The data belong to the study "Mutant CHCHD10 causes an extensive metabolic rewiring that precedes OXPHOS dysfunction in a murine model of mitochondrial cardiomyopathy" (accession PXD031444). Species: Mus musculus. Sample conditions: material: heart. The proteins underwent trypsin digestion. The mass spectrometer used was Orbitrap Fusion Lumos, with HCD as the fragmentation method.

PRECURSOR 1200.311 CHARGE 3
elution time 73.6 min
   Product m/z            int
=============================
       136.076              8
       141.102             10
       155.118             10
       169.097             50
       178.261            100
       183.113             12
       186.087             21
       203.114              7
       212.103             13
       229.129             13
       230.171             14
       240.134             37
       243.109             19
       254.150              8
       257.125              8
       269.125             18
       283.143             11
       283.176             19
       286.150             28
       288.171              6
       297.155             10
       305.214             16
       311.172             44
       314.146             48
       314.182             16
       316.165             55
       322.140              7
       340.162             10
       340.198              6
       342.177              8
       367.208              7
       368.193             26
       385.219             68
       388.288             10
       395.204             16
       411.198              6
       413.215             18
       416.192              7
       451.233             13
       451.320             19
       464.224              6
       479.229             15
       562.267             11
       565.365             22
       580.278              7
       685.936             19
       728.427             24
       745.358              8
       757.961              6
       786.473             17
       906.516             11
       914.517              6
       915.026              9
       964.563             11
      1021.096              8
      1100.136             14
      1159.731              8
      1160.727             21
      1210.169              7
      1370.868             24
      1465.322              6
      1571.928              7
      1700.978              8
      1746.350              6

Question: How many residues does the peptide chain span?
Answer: It contains 30 residues.

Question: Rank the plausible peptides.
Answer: AGGAGVPAFYTSTGYGTLVQEGGSPIK(+304.21)YNK(+304.21) (almost certain, 99%)

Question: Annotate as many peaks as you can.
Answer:
385.219: a6+
316.165: internal PAF
314.146: b5+
286.150: a5+
728.427: y3+
1370.868: y6+
565.365: y2+
186.087: b3+
1160.727: y4+
243.109: internal GGAG
685.936: y6++
451.320: y1+
413.215: b6+
786.473: y9++
305.214: tag ion
395.204: b6-H2O+
479.229: internal PAFY
1100.136: y15++
229.129: a4+
964.563: y12++
906.516: y11-NH3++
915.026: y11++
254.150: internal GVP
1021.096: y13++
136.076: imm Y
1700.978: y10+
257.125: b4+
580.278: internal PAFYT
1210.169: y17++
1571.928: y9+
322.140: internal TGY
757.961: y8++

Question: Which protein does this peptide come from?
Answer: Succinyl-CoA:3-ketoacid coenzyme A transferase 1, mitochondrial (Oxct1, Q9D0K2), residues 147 to 176.